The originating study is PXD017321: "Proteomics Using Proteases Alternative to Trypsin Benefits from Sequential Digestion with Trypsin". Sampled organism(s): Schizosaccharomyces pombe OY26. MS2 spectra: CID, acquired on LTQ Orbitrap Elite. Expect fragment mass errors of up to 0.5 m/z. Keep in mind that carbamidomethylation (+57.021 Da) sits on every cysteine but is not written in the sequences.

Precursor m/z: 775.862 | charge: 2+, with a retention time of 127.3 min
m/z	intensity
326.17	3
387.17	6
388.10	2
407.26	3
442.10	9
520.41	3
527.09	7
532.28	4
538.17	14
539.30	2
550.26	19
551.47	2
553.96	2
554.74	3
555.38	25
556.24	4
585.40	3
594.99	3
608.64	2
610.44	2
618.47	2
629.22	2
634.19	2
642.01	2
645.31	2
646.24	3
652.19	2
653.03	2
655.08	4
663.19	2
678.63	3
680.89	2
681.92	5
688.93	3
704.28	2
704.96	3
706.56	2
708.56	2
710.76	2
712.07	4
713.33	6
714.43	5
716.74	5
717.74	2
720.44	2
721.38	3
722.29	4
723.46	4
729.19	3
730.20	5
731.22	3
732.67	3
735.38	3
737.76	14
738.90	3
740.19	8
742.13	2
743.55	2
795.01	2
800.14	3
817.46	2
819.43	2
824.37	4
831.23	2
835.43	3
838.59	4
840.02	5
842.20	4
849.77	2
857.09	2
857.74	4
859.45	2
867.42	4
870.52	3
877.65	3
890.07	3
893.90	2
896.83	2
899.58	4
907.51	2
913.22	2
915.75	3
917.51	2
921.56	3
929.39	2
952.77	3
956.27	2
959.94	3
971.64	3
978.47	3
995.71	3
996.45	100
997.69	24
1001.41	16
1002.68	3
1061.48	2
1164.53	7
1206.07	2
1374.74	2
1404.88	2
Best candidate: DNPDLPWYYPLTG (confident)
Monoisotopic mass: 1549.7089 Da
Explained intensity: 45%
Cleavages seen: 7 of 12
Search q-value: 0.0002
Source protein: Sterol 24-C-methyltransferase erg6 (erg6, O14321)
Neutral mass: 1549.709 Da
Order not fixed by the main ion series: D1-D4, P10-L11, T12-G13
Fragment assignments: y_4 387.17; y_4+i 388.10; b_4 442.10; y_5-H2O 532.28; b_5-NH3 538.17; b_5-NH3+i 539.30; y_5 550.26; b_5 555.38; b_5+i 556.24; b_6 652.19; y_6 713.33; y_8-H2O 978.47; y_8 996.45; b_8 1001.41; b_9 1164.53; b_11 1374.74